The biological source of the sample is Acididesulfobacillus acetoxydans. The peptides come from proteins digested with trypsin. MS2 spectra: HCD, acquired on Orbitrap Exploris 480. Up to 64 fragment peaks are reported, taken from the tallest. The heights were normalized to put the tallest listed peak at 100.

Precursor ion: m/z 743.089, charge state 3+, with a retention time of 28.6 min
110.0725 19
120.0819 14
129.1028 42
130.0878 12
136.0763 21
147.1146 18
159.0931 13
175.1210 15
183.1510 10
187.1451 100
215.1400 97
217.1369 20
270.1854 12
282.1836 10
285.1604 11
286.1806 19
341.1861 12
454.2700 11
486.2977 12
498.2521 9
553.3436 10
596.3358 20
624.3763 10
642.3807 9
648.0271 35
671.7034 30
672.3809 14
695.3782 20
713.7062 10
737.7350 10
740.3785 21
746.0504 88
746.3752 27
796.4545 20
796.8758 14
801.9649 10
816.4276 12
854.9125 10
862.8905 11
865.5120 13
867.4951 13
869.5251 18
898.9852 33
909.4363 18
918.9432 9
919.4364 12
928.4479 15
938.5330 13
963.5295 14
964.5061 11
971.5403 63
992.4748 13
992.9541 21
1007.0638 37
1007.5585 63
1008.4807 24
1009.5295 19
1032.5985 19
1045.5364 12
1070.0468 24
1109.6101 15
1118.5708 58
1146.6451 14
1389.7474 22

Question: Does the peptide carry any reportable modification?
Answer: Modifications to report: none.

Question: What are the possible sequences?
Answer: TLAPDKLVGWNYNLRPLEK
Confidence in the match: 0.90

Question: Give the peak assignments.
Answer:
129.1028,y1-H2O
130.0878,y1-NH3
136.0763,Imm-Y
147.1146,y1
159.0931,Imm-W
187.1451,a2
215.1400,b2
270.1854,internal LVG
282.1836,internal LAP
286.1806,b3
341.1861,internal PDK
454.2700,internal PDKL
486.2977,y4
498.2521,b5
553.3436,internal PDKLV
648.0271,y16+++
695.3782,y11++
865.5120,y14++
869.5251,y7
971.5403,y16++
1007.0638,y17++
1007.5585,y17++ iso1
1032.5985,y8
1146.6451,y9
1389.7474,y11